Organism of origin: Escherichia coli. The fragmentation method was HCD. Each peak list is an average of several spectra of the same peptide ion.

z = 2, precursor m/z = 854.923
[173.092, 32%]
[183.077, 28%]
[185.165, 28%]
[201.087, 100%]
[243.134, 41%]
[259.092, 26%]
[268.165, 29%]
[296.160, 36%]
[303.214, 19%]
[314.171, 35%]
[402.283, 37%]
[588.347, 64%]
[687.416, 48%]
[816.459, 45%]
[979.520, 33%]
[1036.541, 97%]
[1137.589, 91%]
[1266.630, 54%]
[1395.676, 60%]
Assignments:
201.087 → b2
1036.541 → y9
1137.589 → y10
588.347 → y5
1395.676 → y12
1266.630 → y11
687.416 → y6
816.459 → y7
243.134 → IE internal
402.283 → y3
296.160 → b3-H2O
314.171 → b3
979.520 → y8
173.092 → a2
183.077 → b2-H2O
259.092 → EE internal
303.214 → y2
Peptide: EAIEETGYEVGEVRK
ID confidence: very strong
Modified residues: none
Formula: C73H117N19O28
Theoretical neutral mass: 1707.8315 Da
Explained intensity: 94%
Cleavages seen: 11 of 14
From protein: GDP-mannose pyrophosphatase (nudK, P37128)
Residues: 100-114
Species: Escherichia coli
Residues whose order the peaks leave open: E1-A2, G11-E12, R14-K15